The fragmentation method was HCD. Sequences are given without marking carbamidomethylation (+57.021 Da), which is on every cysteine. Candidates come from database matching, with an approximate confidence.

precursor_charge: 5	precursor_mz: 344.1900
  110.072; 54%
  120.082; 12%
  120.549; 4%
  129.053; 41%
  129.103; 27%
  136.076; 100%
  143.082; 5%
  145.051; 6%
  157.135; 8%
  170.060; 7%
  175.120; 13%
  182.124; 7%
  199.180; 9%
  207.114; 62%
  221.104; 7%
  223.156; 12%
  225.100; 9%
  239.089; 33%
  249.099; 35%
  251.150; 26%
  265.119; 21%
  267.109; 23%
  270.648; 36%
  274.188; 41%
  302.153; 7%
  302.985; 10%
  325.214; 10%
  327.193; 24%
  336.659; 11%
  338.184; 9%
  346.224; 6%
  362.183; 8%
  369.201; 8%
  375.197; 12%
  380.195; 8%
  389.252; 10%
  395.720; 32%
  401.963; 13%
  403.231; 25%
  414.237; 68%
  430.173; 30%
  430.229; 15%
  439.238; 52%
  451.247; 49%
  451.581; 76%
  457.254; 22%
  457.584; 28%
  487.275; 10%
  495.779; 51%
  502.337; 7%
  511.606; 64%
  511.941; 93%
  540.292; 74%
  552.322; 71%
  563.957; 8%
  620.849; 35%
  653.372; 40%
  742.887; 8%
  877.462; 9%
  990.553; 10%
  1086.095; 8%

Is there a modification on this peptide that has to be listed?
No, there is none to report.

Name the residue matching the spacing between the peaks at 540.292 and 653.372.
The match is leucine or isoleucine (L/I): gap 113.080, residue mass 113.084.

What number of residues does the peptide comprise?
Peptide length = 14 residues.

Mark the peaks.
136.076: immonium Y, 511.941: y12+++ M+1, 540.292: y4+, 552.322: y9++, 414.237: y10+++, 511.606: y12+++, 110.072: immonium H, 439.238: y7++, 495.779: y8++, 274.188: y2+, 653.372: y5+, 270.648: y4++, 249.099: int(EH-H2O), 620.849: y10++, 395.720: y6++, 430.173: int(YEH), 457.584: y11+++ M+1, 251.150: int(HI), 403.231: y3+, 327.193: y5++, 267.109: int(EH), 457.254: y11+++, 430.229: y7-H2O++, 175.120: y1+, 223.156: int(HI-CO), 990.553: y8+, 877.462: y7+, 338.184: int(LSH), 225.100: int(SH), 380.195: int(EHI), 157.135: a2+, 362.183: int(EHI-H2O)

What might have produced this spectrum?
IAYEHILSHLHEVR
Assignment confidence: 99%

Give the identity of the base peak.
Ion: immonium Y. m/z: 136.076. Corresponds to the immonium ion of tyrosine.

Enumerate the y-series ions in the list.
y1, y2, y3, y4, y5, y6, y7, y8, y9, y10, y11 and y12.